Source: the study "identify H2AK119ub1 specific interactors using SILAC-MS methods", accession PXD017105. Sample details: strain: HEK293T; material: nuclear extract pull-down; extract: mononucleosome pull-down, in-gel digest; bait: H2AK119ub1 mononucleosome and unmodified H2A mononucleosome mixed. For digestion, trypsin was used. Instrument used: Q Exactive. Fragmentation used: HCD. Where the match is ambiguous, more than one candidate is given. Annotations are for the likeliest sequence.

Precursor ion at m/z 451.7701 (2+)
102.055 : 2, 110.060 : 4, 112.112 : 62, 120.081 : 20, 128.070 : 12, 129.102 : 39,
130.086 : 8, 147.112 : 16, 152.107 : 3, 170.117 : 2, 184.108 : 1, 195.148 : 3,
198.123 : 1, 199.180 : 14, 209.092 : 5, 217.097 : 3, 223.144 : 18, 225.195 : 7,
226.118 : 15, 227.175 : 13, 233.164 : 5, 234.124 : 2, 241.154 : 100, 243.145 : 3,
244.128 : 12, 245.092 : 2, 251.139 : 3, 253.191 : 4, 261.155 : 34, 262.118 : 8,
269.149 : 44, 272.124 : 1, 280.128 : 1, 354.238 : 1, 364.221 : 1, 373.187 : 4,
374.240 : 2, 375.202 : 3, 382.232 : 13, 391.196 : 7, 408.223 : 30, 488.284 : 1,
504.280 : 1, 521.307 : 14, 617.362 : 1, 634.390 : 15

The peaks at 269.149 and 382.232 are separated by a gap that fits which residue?
The distance between the peaks is 113.083, which fits the residue mass of leucine or isoleucine (L/I), 113.084.

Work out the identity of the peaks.
y1 at 147.112, y2 at 261.155, y3 at 408.223, y4 at 521.307, y5 at 634.390, y6²⁺ at 374.240, b2 at 269.149, b3 at 382.232, y1-H2O at 129.102, y1-NH3 at 130.086, y2-H2O at 243.145, y2-NH3 at 244.128, y3-NH3 at 391.196, y4-NH3 at 504.280, y5-NH3 at 617.362, b2-H2O at 251.139, b3-H2O at 364.221, a1 at 128.070, a2 at 241.154, a3 at 354.238, int(LL-CO) at 199.180, int(LL) at 227.175, int(FN-CO) at 234.124, int(FN) at 262.118, int(IFN) at 375.202, int(LIFN) at 488.284, imm E at 102.055, imm F at 120.081

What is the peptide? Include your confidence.
  (+26.02)-ELLIFNK (90%)

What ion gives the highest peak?
The ion a2 gives the peak at m/z 241.154; it corresponds to the first 2 residues (EL), charge 1+, minus CO.

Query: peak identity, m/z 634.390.
What appears at m/z 634.390 is y5, namely the last 5 residues (LIFNK), charge 1+.

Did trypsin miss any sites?
Missed cleavages: none.